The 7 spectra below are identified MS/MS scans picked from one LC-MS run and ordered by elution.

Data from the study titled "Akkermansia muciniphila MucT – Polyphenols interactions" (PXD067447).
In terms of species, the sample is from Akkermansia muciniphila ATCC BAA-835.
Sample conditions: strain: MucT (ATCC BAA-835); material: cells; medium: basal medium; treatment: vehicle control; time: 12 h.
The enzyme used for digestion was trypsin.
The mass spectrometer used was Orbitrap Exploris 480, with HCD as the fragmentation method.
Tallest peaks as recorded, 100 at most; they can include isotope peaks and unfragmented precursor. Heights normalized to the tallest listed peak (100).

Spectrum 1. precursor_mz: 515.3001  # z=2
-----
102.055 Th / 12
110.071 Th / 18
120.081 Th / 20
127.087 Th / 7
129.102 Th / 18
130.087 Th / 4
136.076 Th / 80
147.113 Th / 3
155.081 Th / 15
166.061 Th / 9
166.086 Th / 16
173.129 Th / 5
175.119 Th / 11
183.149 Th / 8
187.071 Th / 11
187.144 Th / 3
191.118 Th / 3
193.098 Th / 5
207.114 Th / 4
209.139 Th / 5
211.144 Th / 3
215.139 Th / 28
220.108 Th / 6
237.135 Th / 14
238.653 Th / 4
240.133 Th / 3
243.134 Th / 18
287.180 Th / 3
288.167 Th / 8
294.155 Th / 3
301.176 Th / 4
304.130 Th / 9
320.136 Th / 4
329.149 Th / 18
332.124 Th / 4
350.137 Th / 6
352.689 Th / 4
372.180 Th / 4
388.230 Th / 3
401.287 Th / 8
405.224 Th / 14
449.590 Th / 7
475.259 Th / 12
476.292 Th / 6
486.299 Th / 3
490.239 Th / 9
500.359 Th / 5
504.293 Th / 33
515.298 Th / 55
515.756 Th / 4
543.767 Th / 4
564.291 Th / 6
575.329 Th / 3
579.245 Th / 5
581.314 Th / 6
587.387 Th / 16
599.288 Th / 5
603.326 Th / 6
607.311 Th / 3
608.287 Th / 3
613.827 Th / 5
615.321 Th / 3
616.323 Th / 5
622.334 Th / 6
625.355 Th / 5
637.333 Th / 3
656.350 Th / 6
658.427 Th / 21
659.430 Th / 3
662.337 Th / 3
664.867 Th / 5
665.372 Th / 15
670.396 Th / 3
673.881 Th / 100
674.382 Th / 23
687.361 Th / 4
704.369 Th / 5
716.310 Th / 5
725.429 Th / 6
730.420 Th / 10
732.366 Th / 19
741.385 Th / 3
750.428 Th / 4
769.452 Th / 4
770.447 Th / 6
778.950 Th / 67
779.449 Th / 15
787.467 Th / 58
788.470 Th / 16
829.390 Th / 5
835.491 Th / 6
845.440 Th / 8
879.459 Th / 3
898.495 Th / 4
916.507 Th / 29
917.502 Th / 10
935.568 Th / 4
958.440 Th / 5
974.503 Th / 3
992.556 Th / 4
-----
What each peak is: 175.119: y1; 401.287: y3; 500.359: y4; 587.387: y5; 658.427: y6; 787.467: y7; 916.507: y8; 243.134: b2; 372.180: b3; 769.452: y7-H2O; 770.447: y7-NH3; 898.495: y8-H2O; 215.139: a2; 515.298: p²⁺; 102.055: imm(E); 659.430: y6+i; 788.470: y7+i
What it could be: {"IEEASVLLR": "confident"}
Mass error: -0.9 ppm
Explained intensity: 26%
Cleavages seen: 7 of 8
Apparently also in the isolation window: VHGPIPLPTRIEKFSVNR, 4+, precursor 515.80. Ions: 237.135: b2; 294.155: b3; 388.230: y3; 475.259: y4; 504.293: b5; 622.334: y5; 750.428: y6; 992.556: y8

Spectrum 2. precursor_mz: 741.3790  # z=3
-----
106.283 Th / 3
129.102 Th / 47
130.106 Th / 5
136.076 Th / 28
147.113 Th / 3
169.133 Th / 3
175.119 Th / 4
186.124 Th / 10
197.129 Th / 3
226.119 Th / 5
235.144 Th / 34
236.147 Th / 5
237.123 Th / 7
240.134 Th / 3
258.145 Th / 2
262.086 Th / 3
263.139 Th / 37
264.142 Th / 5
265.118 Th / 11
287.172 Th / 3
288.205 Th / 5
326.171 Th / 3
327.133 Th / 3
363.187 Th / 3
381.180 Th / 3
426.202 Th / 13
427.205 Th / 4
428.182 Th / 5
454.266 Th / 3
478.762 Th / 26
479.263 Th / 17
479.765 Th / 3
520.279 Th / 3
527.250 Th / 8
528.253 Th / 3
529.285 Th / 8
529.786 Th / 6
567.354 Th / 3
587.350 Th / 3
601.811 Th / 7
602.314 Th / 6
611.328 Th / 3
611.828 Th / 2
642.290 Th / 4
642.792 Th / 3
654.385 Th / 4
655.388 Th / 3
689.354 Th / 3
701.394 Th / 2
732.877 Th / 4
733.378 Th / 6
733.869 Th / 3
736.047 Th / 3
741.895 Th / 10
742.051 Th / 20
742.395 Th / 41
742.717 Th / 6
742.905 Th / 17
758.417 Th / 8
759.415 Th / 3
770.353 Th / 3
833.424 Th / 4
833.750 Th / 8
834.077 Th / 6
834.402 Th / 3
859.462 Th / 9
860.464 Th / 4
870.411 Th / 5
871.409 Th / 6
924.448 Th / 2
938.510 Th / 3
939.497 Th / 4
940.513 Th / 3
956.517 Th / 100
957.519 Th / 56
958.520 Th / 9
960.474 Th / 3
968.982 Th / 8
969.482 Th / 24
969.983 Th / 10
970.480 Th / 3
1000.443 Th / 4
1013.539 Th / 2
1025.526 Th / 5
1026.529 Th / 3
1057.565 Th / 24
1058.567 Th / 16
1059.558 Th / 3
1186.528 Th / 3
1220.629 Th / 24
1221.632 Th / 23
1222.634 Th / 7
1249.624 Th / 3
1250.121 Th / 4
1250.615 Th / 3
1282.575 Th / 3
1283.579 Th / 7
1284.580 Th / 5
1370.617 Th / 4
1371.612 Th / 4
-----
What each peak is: 147.113: y1; 363.187: y3; 1282.575: y10; 287.172: b3; 129.102: y1-H2O; 258.145: y2-H2O; 136.076: imm(Y); 130.106: y1-H2O+i
What it could be: {"TGKPVEKLSPWETGYWSEK": "fairly confident"}
Mass error: +4.3 ppm
Explained intensity: 10%
Cleavages seen: 4 of 18
Apparently also in the isolation window: VYYTPTGNGLELR, 2+, precursor 741.89. Ions: 175.119: y1; 263.139: b2; 288.205: y2; 426.202: b3; 527.250: b4; 587.350: y5; 701.394: y6; 758.417: y7; 859.462: y8; 956.517: y9; 1057.565: y10; 1220.629: y11

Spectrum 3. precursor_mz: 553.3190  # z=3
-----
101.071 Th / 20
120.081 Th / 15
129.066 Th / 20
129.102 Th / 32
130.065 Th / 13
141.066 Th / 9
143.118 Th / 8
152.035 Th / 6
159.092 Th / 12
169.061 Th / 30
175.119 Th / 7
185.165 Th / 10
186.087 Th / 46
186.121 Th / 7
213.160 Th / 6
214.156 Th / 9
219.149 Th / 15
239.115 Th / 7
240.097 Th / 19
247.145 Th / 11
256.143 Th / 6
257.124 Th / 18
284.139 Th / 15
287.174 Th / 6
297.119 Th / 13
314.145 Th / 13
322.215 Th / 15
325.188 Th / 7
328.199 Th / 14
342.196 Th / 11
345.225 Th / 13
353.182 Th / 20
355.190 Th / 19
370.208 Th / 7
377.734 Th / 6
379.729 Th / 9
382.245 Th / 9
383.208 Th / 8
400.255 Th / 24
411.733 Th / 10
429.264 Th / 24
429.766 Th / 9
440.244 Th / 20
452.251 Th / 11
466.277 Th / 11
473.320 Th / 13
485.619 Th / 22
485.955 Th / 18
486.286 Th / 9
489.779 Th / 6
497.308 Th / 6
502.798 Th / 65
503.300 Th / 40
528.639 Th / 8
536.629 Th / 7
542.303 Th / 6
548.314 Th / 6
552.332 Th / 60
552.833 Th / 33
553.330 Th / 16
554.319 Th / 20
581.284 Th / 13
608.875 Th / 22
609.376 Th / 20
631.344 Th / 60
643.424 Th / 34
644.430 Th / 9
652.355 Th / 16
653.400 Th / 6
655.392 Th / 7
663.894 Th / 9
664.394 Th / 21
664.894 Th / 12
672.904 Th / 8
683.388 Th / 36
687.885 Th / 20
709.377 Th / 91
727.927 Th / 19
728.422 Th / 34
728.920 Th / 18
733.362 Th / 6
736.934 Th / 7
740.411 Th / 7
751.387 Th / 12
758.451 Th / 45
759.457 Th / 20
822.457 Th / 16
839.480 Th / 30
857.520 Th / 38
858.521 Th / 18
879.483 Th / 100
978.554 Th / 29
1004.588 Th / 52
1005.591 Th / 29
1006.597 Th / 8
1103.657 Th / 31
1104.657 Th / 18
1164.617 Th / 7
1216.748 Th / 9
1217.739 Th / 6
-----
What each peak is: 175.119: y1; 345.225: y3; 473.320: y4; 643.424: y6; 322.215: y6²⁺; 758.451: y7; 379.729: y7²⁺; 857.520: y8; 429.264: y8²⁺; 1004.588: y9; 502.798: y9²⁺; 1103.657: y10; 1216.748: y11; 608.875: y11²⁺; 672.904: y12²⁺; 736.934: y13²⁺; 186.087: b2; 314.145: b3; 328.199: y3-NH3; 663.894: y12-H2O²⁺; 664.394: y12-NH3²⁺; 727.927: y13-H2O²⁺; 728.422: y13-NH3²⁺; 169.061: b2-NH3; 297.119: b3-NH3; 370.208: QQI internal; 101.071: imm(Q); 120.081: imm(F); 429.766: y8²⁺+i; 503.300: y9²⁺+i; 609.376: y11²⁺+i; 644.430: y6+i; 664.894: y12-NH3²⁺+i; 728.920: y13-NH3²⁺+i; 759.457: y7+i; 858.521: y8+i; 1005.591: y9+i; 1006.597: y9+2i; 1104.657: y10+i
What it could be: {"GQQQIVFVDGLKGLR": "confident"}
Mass error: +2.4 ppm
Explained intensity: 44%
Cleavages seen: 11 of 14
Apparently also in the isolation window: TGKLPWVGIGWYRK, 3+, precursor 554.32. Ions: 287.174: b3; 400.255: b4; 466.277: y3; 497.308: b5; 652.355: y4; 683.388: b6; 709.377: y5; 822.457: y6; 839.480: b8; 879.483: y7; 978.554: y8

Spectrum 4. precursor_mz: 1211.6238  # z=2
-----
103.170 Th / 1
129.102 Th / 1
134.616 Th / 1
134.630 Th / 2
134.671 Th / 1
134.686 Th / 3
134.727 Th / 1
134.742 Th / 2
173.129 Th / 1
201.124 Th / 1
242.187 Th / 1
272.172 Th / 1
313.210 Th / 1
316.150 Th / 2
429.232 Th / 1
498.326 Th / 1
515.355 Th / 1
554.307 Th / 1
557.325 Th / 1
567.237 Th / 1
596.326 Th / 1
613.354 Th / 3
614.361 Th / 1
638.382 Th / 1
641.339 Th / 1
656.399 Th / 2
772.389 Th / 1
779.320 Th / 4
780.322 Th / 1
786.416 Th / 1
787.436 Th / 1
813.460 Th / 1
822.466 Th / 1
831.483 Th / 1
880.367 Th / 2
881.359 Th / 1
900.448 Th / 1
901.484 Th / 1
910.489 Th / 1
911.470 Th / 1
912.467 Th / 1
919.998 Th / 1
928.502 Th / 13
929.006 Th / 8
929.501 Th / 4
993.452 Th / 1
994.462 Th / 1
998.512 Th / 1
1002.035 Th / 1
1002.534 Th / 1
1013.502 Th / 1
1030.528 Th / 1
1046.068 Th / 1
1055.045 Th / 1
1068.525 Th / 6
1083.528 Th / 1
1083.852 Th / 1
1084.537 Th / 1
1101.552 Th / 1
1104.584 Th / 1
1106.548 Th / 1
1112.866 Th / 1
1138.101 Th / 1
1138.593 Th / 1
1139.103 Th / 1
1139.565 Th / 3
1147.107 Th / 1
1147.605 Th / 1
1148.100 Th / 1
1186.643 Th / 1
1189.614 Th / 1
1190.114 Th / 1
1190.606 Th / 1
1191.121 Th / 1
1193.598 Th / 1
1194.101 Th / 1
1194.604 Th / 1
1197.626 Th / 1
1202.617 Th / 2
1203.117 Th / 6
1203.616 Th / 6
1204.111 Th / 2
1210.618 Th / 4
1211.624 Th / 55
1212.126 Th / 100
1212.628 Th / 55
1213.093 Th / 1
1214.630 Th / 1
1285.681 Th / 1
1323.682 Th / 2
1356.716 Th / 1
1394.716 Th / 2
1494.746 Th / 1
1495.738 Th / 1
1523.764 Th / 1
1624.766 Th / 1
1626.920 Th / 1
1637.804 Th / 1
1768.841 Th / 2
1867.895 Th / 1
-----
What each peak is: 567.237: y5; 779.320: y7; 880.367: y8; 993.452: y9; 1106.548: y10; 1494.746: y13; 313.210: b2; 498.326: b4; 613.354: b5; 813.460: b7; 928.502: b8; 822.466: b14²⁺; 1002.035: b17²⁺; 1138.101: b20²⁺; 596.326: b5-NH3; 910.489: b8-H2O; 911.470: b8-NH3; 1626.920: b14-NH3; 919.998: b16-NH3²⁺; 1202.617: p-H2O²⁺; 1203.117: p-NH3²⁺; 1211.624: p²⁺; 316.150: DIS internal; 614.361: b5+i; 780.322: y7+i; 912.467: b8-NH3+i; 929.501: b8+i; 994.462: y9+i; 1002.534: b17²⁺+i; 1138.593: b20²⁺+i; 1139.103: b20²⁺+2i; 1203.616: p-NH3²⁺+i; 1204.111: p-NH3²⁺+2i; 1212.126: p²⁺+i; 1212.628: p²⁺+2i; 1495.738: y13+i
What it could be: {"RRGKDISDQFLILTPDFSGQE": "confident"}
Mass error: +1.7 ppm
Explained intensity: 79%
Cleavages seen: 12 of 20

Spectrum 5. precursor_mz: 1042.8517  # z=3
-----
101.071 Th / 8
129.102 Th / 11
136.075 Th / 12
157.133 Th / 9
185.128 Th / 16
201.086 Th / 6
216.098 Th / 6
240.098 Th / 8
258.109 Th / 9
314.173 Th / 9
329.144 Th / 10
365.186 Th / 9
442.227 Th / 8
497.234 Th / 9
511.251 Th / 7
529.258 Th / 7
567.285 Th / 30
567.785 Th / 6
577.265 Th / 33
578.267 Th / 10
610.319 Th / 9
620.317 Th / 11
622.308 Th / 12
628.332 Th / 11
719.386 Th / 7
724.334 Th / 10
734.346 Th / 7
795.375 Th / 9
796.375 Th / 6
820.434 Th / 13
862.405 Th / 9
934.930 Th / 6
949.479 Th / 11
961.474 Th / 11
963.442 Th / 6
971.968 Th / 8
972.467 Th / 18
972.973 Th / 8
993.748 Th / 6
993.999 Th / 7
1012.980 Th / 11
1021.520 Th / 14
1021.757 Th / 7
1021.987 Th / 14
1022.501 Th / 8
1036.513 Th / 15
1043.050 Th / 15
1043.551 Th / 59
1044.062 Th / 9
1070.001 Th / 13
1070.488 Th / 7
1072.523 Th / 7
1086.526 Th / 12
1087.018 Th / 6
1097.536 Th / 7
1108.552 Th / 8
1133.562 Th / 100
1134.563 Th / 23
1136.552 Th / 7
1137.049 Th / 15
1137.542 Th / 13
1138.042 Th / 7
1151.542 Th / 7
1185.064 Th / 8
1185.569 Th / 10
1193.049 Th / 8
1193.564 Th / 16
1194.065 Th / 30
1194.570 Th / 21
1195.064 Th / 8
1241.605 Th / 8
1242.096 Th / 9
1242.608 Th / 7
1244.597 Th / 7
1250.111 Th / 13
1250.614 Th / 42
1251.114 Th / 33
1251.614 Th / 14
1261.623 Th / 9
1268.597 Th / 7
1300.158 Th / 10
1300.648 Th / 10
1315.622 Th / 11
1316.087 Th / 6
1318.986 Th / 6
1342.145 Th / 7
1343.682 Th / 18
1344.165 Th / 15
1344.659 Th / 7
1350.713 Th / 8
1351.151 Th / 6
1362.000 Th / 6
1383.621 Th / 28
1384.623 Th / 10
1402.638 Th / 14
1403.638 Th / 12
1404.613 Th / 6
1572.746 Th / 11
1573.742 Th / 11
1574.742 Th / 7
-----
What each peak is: 365.186: y3; 577.265: y5; 724.334: y6; 795.375: y7; 1097.536: y10; 1315.622: y12; 1402.638: y13; 1572.746: y15; 971.968: y19²⁺; 1021.520: y20²⁺; 1136.552: y22²⁺; 1193.564: y23²⁺; 1250.111: y24²⁺; 185.128: b2; 314.173: b3; 442.227: b4; 529.258: b5; 628.332: b6; 129.102: y1-H2O; 497.234: y9-NH3²⁺; 934.930: y18-NH3²⁺; 963.442: y19-NH3²⁺; 1012.980: y20-NH3²⁺; 1185.064: y23-NH3²⁺; 1241.605: y24-NH3²⁺; 511.251: b5-H2O; 610.319: b6-H2O; 157.133: a2; 240.098: GEA-H2O internal; 258.109: GEA internal; 329.144: AEQ internal; 101.071: imm(Q); 578.267: y5+i; 796.375: y7+i; 972.467: y19²⁺+i; 972.973: y19²⁺+2i; 1137.049: y22²⁺+i; 1137.542: y22²⁺+2i; 1138.042: y22²⁺+3i; 1185.569: y23-NH3²⁺+i; 1194.065: y23²⁺+i; 1194.570: y23²⁺+2i; 1195.064: y23²⁺+3i; 1403.638: y13+i; 1573.742: y15+i; 1574.742: y15+2i
What it could be: {"IAEQSVLNTEVGEALGISSMSSKAFPDSMK": "confident"}
Mass error: +2.3 ppm
Explained intensity: 41%
Cleavages seen: 17 of 29

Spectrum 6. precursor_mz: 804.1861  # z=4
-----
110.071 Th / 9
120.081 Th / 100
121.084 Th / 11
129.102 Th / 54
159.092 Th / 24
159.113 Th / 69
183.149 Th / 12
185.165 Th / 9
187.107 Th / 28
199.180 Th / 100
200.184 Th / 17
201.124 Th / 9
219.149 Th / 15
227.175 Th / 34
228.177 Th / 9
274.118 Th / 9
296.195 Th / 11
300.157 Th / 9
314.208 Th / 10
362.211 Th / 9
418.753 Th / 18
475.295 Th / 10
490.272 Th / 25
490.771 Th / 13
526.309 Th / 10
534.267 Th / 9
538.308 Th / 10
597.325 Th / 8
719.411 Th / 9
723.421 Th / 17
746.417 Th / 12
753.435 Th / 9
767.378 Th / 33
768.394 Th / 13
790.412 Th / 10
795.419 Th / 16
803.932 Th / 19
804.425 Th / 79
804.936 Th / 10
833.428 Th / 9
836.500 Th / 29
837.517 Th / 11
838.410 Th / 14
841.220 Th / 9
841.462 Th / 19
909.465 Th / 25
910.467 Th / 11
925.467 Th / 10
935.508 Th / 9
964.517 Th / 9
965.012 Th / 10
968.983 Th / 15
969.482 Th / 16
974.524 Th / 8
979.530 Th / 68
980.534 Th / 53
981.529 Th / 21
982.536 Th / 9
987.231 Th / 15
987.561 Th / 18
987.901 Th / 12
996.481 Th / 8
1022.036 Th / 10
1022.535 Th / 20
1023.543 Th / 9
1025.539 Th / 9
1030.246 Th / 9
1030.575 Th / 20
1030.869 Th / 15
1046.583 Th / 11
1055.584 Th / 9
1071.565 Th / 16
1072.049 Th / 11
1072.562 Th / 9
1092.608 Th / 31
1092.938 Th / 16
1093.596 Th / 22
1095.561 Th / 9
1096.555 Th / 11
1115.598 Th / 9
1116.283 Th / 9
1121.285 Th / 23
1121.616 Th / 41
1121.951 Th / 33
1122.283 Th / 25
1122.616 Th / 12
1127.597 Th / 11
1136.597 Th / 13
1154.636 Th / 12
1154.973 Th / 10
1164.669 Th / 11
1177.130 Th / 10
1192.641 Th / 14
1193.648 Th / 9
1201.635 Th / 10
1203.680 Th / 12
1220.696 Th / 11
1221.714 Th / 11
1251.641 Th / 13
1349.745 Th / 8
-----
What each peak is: 767.378: y7; 838.410: y8; 909.465: y9; 1022.535: y10; 1136.597: y11; 925.467: y18²⁺; 968.983: y19²⁺; 1025.539: y20²⁺; 723.421: b7; 362.211: b7²⁺; 836.500: b8; 418.753: b8²⁺; 475.295: b9²⁺; 1164.669: b12; 1095.561: y22-H2O²⁺; 538.308: b11-H2O²⁺; 1030.575: b21-H2O²⁺; 110.071: imm(H); 910.467: y9+i; 969.482: y19²⁺+i; 1023.543: y10+i
What it could be: {"DRPGIIALIGSALSSNGINIDNIAAPADHATR": "fairly confident"}
Mass error: +7.8 ppm
Explained intensity: 17%
Cleavages seen: 11 of 31

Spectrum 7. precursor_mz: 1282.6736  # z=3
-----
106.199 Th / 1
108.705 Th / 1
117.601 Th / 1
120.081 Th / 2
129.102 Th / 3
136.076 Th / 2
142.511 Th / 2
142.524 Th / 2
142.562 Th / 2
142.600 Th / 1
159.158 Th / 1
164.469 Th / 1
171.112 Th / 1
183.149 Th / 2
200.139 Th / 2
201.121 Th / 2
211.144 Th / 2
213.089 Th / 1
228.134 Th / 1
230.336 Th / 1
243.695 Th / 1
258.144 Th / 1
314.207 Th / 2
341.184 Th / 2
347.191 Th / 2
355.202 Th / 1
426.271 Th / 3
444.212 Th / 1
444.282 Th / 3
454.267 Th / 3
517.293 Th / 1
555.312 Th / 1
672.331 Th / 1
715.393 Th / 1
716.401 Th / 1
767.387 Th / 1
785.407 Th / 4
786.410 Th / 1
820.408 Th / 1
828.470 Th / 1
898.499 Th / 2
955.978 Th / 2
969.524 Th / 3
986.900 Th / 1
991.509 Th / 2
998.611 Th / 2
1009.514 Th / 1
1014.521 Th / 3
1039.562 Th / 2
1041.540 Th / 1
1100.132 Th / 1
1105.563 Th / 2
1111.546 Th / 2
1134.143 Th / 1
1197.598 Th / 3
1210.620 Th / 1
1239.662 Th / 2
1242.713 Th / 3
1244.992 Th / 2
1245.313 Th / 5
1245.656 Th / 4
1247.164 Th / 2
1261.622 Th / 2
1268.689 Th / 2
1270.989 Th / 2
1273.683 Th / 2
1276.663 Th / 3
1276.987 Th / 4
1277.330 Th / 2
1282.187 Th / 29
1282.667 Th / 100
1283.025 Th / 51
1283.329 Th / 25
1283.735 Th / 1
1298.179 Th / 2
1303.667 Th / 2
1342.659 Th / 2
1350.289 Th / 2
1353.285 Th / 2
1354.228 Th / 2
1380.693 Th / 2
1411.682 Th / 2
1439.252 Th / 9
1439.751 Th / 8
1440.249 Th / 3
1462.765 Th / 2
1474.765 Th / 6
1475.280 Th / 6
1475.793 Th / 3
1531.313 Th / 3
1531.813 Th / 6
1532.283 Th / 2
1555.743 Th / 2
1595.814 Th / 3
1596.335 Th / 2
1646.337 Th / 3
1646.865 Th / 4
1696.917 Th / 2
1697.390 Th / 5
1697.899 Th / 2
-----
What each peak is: 347.191: y3; 517.293: y5; 1014.521: y10; 955.978: y19²⁺; 991.509: y20²⁺; 1105.563: y22²⁺; 1197.598: y24²⁺; 1247.164: y25²⁺; 1303.667: y26²⁺; 1439.252: y29²⁺; 1474.765: y30²⁺; 1531.313: y31²⁺; 1595.814: y32²⁺; 1646.337: y33²⁺; 211.144: b2; 355.202: b4; 454.267: b5; 555.312: b6; 785.407: b8; 898.499: b9; 969.524: b10; 129.102: y1-H2O; 258.144: y2-H2O; 820.408: y17-H2O²⁺; 767.387: b8-H2O; 183.149: a2; 426.271: a5; 1276.663: p-H2O³⁺; 1282.667: p³⁺; 341.184: PSGV internal; 786.410: b8+i; 1276.987: p-H2O³⁺+i; 1277.330: p-H2O³⁺+2i; 1439.751: y29²⁺+i; 1440.249: y29²⁺+2i; 1531.813: y31²⁺+i
What it could be: {"LPSGVTTELAGDVIVAIVEAPRVSGEEAAPAAEEAVAEK": "fairly confident"}
Mass error: +1.1 ppm
Explained intensity: 47%
Cleavages seen: 17 of 38